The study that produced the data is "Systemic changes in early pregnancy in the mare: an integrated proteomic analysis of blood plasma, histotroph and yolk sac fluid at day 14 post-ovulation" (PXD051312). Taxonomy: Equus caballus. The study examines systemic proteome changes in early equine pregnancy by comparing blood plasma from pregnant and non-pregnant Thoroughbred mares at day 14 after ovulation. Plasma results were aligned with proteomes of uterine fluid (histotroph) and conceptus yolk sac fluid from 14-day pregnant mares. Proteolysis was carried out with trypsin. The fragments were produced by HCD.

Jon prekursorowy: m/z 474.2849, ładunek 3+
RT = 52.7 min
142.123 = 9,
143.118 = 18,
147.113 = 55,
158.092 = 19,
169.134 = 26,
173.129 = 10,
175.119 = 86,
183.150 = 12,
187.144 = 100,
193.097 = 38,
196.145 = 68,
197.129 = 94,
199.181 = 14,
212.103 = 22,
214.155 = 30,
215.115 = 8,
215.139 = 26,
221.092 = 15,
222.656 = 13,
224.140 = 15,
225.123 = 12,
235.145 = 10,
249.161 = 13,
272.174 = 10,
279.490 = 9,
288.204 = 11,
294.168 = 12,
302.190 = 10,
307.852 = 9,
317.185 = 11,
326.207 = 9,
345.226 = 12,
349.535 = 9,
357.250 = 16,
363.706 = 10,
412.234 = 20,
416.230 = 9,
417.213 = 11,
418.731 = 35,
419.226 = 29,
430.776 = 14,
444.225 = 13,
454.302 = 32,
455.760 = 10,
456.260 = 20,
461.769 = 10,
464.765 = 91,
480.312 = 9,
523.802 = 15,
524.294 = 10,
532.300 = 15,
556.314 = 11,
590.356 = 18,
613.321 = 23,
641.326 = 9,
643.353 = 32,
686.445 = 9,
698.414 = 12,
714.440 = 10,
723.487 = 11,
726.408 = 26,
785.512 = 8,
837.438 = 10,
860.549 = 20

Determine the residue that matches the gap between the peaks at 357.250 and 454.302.
Gap: 97.052 | Match: proline (P) | Residue mass: 97.053

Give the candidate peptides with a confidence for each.
QIGYVHRLPPLK - secure, 99%

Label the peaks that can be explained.
y1	147.113
a2	214.155
b2-H2O	224.140
b2-NH3	225.123
y3	357.250
b7-H2O^2	418.731
b7-NH3^2	419.226
y7^2	430.776
b4-H2O	444.225
y4	454.302
y8^2	480.312
b9-H2O^2	523.802
b9-NH3^2	524.294
y10^2	590.356
y6	723.487
b7-NH3	837.438
y7	860.549